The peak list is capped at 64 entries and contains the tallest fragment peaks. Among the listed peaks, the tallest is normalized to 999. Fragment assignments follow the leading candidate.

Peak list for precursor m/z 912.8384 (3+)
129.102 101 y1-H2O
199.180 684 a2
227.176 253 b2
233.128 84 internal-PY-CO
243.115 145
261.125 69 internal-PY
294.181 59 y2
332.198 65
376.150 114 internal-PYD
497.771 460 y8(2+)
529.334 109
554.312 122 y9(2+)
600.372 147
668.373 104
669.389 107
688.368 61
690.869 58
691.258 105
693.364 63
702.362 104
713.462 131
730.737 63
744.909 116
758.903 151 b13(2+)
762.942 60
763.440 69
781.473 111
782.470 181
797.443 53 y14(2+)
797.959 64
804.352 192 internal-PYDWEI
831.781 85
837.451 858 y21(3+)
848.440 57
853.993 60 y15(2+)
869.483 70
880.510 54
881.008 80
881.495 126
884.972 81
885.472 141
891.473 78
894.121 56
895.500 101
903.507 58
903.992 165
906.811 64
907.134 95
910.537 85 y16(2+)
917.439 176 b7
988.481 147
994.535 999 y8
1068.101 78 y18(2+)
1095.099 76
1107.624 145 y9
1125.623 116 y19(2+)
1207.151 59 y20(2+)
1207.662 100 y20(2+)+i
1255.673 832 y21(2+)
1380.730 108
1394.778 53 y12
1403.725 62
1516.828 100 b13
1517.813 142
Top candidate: LIPYDWEILAKSSLLPSQFLQFK
Posterior probability: 99%
Chemical formula: C133H202N28O34
Mass error: -0.2 ppm
Explained intensity: 62%
Bond coverage: 12 of 22

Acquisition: Sample conditions: run type: standard. MS/MS fragmentation: HCD. Origin: chemical peptide synthesis.